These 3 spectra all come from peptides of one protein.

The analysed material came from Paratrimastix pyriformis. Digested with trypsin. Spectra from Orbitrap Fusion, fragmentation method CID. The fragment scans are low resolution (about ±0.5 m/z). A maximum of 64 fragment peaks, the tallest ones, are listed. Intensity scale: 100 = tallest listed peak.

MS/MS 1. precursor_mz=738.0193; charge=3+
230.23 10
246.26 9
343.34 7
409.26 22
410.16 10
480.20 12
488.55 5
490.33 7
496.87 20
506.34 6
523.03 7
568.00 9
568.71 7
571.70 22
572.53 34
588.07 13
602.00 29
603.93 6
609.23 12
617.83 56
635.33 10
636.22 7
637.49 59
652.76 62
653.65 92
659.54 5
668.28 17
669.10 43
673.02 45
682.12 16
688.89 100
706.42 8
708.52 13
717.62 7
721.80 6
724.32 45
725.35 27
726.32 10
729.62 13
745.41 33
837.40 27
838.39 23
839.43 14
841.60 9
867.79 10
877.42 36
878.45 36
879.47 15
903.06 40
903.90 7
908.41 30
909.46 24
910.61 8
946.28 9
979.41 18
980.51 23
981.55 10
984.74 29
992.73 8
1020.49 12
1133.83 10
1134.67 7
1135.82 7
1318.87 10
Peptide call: [TMT6plex]-MLC[Carbamidomethyl]AGDPC[Carbamidomethyl]VAAIDEAYAR - very high
Explained peaks: y2 246.26 | y3 409.26 | y4 480.20 | y9²⁺ 490.33 | y5 609.23 | b10²⁺ 652.76 | y12-H2O²⁺ 659.54 | y12²⁺ 668.28 | y6-H2O 706.42 | y6 724.32 | y6 M+1 725.35 | y7 837.40 | b6 877.42 | y8 908.41 | y9 979.41

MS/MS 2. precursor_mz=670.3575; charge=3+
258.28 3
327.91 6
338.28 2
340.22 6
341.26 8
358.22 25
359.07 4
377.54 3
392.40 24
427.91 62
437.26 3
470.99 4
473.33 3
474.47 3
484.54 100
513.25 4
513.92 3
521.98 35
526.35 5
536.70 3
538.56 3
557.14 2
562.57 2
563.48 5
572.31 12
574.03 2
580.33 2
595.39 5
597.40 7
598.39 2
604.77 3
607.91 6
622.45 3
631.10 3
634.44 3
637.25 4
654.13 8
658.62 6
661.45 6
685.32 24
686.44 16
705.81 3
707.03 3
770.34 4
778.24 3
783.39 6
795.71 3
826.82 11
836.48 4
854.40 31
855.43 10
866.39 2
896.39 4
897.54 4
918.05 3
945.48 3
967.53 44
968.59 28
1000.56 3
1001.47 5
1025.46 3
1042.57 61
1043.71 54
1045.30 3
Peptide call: [TMT6plex]-GPAAAGEAIPPTFELPNQ - very high
Explained peaks: y3-NH3 341.26 | y3 358.22 | y3 M+1 359.07 | b7²⁺ 392.40 | b8²⁺ 427.91 | b3-H2O 437.26 | b9²⁺ 484.54 | b4 526.35 | b11-H2O²⁺ 572.31 | b5 597.40 | b5 M+1 598.39 | b7 783.39 | b15²⁺ 826.82 | b8-H2O 836.48 | b8 854.40 | b8 M+1 855.43 | y8 945.48 | b9 967.53 | b9 M+1 968.59 | y9 1042.57

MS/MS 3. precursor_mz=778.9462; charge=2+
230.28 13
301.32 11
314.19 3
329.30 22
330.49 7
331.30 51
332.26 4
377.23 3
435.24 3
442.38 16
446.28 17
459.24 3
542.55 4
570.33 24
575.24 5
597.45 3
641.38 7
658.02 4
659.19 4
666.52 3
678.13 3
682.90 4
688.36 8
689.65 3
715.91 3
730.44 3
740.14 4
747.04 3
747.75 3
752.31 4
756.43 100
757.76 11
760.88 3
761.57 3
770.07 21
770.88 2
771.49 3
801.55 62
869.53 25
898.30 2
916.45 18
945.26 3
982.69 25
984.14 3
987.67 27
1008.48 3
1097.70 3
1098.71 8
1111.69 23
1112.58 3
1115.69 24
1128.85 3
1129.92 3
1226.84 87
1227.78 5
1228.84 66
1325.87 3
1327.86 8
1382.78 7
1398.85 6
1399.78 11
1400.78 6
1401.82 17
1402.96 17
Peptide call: [TMT6plex]-VLQADLIEDVGR - very high
Explained peaks: a1 301.32 | y3-NH3 314.19 | b1 329.30 | y3 331.30 | b2 442.38 | y4 446.28 | a3 542.55 | b3 570.33 | y5 575.24 | b4 641.38 | y6 688.36 | b5 756.43 | precursor-H2O²⁺ 770.07 | y7 801.55 | b6 869.53 | y8 916.45 | b7 982.69 | y9 987.67 | y10-H2O 1097.70 | y10-NH3 1098.71 | b8 1111.69 | b8 M+1 1112.58 | y10 1115.69 | b9 1226.84 | b9 M+1 1227.78 | y11 1228.84 | b10 1325.87 | b11 1382.78

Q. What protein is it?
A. Xanthine dehydrogenase (PAPYR_3035, A0ABQ8USU5).

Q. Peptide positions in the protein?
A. VLQADLIEDVGR (1256-1267), MLCAGDPCVAAIDEAYAR (1387-1404), GPAAAGEAIPPTFELPNQ (1415-1432).

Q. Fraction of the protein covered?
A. The sequence coverage is 48 of 1432 residues, equal to 3%.